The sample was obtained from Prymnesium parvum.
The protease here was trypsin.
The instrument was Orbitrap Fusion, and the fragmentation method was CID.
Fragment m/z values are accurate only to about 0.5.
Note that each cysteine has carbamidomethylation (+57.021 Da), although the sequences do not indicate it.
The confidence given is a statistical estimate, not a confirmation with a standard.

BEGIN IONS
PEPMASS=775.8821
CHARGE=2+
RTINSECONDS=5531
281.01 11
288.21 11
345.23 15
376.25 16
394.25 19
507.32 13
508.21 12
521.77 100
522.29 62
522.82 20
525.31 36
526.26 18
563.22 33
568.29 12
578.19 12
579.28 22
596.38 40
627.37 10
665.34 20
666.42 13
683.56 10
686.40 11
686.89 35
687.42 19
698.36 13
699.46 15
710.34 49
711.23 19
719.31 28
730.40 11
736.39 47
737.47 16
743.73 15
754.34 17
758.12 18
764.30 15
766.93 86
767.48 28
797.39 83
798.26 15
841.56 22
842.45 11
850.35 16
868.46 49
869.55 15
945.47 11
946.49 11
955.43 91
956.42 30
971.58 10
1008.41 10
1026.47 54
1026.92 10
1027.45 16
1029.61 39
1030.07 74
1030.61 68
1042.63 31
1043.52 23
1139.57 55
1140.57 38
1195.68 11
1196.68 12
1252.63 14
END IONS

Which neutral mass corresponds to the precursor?
1549.750 Da = 2 × (m/z − 1.00728).

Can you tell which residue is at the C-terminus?
R, that is, arginine.

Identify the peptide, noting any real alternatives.
NPSILASASFCDLR (confidence 0.99)

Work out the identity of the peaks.
955.43 y(8) | 766.93 precursor-18^2 | 797.39 y(6) | 1139.57 y(10) | 1026.47 y(9) | 710.34 y(5) | 868.46 y(7) | 736.39 b(8)-18 | 596.38 b(6) | 1140.57 y(10) M+1 | 525.31 b(5) | 563.22 y(4) | 956.42 y(8) M+1 | 579.28 b(6)-17 | 841.56 b(9) | 665.34 b(7)-18 | 394.25 b(4)-18 | 711.23 y(5) M+1 | 754.34 b(8) | 850.35 y(7)-18 | 737.47 b(8)-18 M+1 | 798.26 y(6) M+1 | 869.55 y(7) M+1 | 1252.63 y(11) | 507.32 b(5)-18 | 568.29 a(6) | 842.45 b(9) M+1 | 288.21 y(2) | 971.58 b(10)-17

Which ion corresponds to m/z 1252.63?
At m/z 1252.63 the ion is y(11), which denotes the last 11 residues (ILASASFCDLR), charge 1+.

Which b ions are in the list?
b5, b6, b8 and b9.

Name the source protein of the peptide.
Calmodulin (AB1Y20_022255, A0AB34JFT2), residues 115 to 128.

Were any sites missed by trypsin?
No missed sites.